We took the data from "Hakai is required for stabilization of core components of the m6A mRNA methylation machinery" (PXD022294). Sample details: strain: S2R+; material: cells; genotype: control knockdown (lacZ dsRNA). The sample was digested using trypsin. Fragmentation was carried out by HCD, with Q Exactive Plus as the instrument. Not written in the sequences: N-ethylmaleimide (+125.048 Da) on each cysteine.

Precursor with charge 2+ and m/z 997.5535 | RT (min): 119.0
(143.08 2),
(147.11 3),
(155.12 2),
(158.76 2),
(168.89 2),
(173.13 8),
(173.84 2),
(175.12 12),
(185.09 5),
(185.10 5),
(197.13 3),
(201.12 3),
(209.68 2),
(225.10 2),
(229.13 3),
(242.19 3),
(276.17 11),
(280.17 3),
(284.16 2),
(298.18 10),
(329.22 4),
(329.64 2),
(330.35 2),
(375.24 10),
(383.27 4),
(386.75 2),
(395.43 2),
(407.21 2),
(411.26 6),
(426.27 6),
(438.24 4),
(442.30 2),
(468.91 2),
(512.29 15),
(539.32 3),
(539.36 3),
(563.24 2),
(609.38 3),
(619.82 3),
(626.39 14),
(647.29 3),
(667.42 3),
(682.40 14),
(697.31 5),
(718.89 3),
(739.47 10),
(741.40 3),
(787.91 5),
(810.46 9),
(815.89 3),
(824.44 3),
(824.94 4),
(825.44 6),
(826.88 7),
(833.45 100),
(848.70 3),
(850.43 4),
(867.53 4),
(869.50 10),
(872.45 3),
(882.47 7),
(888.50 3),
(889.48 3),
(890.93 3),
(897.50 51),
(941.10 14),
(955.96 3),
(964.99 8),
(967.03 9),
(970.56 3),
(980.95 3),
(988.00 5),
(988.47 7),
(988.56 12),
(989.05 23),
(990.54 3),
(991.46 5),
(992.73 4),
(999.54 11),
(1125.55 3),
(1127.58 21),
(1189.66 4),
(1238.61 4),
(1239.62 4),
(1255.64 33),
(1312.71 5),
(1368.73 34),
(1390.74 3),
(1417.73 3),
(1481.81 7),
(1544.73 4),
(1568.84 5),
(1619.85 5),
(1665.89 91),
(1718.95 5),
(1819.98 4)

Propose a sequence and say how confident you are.
1. SLKPSLLQETSQGLHVTR	0.99

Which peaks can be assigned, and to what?
173.13	a2
175.12	y1
185.09	internal-PS
201.12	b2
242.19	internal-LK
276.17	y2
280.17	internal-PSL-18
298.18	internal-PSL
329.22	b3
375.24	y3
411.26	internal-PSLL
426.27	b4
512.29	y4
539.32	internal-PSLLQ
619.82	y11-17^2
626.39	b6
682.40	y6
739.47	b7
741.40	y13^2
810.46	y7
824.44	y15-18^2
824.94	y15-17^2
825.44	y15-17^2 iso1
833.45	y15^2
867.53	b8
888.50	y16-18^2
897.50	y8
989.05	p-17^2
1127.58	y10
1238.61	y11-17
1239.62	y11-17 iso1
1255.64	y11
1312.71	b12
1368.73	y12
1481.81	y13
1568.84	y14
1665.89	y15
1718.95	b16
1819.98	b17

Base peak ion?
m/z 833.45: y15^2, the last 15 residues (PSLLQETSQGLHVTR), charge 2+.